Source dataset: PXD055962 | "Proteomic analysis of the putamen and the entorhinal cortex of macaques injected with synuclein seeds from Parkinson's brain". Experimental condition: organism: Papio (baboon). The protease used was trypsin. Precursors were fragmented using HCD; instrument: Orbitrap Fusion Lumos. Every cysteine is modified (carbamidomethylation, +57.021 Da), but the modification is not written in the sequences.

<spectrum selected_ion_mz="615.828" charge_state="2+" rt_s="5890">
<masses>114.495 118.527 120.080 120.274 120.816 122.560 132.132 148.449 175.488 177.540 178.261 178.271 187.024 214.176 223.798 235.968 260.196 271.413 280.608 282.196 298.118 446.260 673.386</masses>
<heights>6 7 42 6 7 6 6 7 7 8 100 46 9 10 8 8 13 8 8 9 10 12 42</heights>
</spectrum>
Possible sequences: {"[Gln->pyro-Glu]-QWFINIADIK": "90%"}
PTMs: cyclisation to pyroglutamate on the N-terminus; Matched intensity: 31%; Bonds covered: 4 of 9; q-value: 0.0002; Observed mass: 1229.641 Da
Identified fragments:
260.196 → y2
446.260 → y4
673.386 → y6
298.118 → b2
120.080 → imm. F